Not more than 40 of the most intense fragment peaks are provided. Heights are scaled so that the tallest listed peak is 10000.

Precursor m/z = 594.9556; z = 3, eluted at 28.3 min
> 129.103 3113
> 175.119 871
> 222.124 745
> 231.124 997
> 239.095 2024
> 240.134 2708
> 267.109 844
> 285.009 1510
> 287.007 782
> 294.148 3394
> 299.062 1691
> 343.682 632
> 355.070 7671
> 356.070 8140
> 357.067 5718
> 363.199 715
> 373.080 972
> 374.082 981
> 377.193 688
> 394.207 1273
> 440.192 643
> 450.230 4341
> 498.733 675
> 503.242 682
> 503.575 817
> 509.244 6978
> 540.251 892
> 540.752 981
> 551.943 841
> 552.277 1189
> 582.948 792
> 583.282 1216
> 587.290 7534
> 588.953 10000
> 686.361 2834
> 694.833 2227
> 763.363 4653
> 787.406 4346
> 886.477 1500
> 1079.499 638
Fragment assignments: {"175.12": "y1", "363.20": "y3", "450.23": "y4", "587.29": "y5", "294.15": "y5++", "686.36": "y6", "343.68": "y6++", "787.41": "y7", "394.21": "y7++", "886.48": "y8", "694.83": "y12++", "763.36": "y13++", "509.24": "y13+++", "551.94": "y14+++", "498.73": "b8++", "240.13": "b2-H2O", "377.19": "b3-H2O", "440.19": "b7-H2O++", "1079.50": "b9-H2O", "540.25": "b9-H2O++", "588.95": "precursor-H2O+++", "267.11": "int HE", "540.75": "b9-H2O++ isotope", "552.28": "y14+++ isotope"}
Best match: EKHENMQVTVHSSTR, 99%
Modifications: none; Molecular formula: C72H119N25O26S; Theoretical neutral mass: 1781.8479 Da; Mass error: -1.6 ppm; Source protein: E3 ubiquitin-protein ligase listerin (Ltn1, Q9VW09); Location: 1602-1616; Species: Drosophila melanogaster; Measured neutral mass: 1781.845 Da; Order taken from the database: E4-Q7, S13-T14

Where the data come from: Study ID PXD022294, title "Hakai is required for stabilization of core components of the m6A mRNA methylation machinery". In terms of species, the sample is from Drosophila melanogaster. Sample details: strain: S2R+; material: cells; genotype: control knockdown (lacZ dsRNA). Proteins were subjected to digestion with trypsin. MS instrument: Q Exactive Plus | fragmentation: HCD.